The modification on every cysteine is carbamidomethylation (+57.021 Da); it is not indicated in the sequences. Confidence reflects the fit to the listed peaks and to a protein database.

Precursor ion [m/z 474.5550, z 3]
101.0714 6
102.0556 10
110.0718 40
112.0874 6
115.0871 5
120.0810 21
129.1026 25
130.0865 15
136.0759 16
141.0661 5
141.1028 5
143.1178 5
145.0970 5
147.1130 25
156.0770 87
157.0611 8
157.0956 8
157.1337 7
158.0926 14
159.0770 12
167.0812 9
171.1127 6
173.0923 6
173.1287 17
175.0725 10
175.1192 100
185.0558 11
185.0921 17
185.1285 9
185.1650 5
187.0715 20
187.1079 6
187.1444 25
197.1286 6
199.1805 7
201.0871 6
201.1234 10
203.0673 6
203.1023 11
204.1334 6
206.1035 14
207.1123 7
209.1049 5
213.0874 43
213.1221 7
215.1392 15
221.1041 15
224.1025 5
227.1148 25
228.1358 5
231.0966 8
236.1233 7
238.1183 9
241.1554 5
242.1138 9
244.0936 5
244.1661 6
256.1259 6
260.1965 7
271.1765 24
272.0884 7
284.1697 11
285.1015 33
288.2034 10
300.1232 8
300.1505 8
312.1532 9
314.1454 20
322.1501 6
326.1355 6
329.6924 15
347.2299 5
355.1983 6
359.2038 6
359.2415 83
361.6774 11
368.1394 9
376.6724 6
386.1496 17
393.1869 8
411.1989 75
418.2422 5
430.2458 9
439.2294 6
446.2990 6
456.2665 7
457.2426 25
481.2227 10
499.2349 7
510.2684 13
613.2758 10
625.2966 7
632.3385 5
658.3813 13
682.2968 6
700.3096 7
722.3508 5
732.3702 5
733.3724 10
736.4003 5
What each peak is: 156.0770 = y1 +H | 227.1148 = y2 +A | 314.1454 = y3 +S | 411.1989 = y4 +P | 206.1035 = y4++ | 510.2684 = y5 +V | 625.2966 = y6 +D | 722.3508 = y7 +P | 361.6774 = y7++ | 285.1015 = b2 +M(ox)H | 386.1496 = b3 +T | 499.2349 = b4 +I | 613.2758 = b5 +N | 700.3096 = b6 +S | 209.1049 = y2-H2O | 393.1869 = y4-H2O | 221.1041 = b2-CH4SO | 322.1501 = b3-CH4SO | 368.1394 = b3-H2O | 481.2227 = b4-H2O | 682.2968 = b6-H2O | 312.1532 = PDV internal | 355.1983 = VPSA internal | 110.0718 = H immonium
Match: M(ox)HTINSPDVPSAH (95%); MH(ox)TINSPDVPSAH (5%)
The doubt is over which residue is modified.
Mods: oxidation on M1
Molecular formula: C59H92N18O21S
Calculated mass: 1420.6405 Da
Mass error: +1.9 ppm
Intensity explained: 33%
Cleavages seen: 11 of 12
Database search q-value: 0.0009
From protein: Probable galaptin lec-8 (lec-8, Q09610)
Peptide ends: one end was not made by the enzyme
Residues whose order the peaks leave open: M1-H2

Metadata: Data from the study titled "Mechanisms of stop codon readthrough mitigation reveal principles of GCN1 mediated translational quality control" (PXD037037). Species in the dataset: Caenorhabditis elegans and Homo sapiens. Digested with trypsin. Instrument: Q Exactive HF; fragmentation: HCD.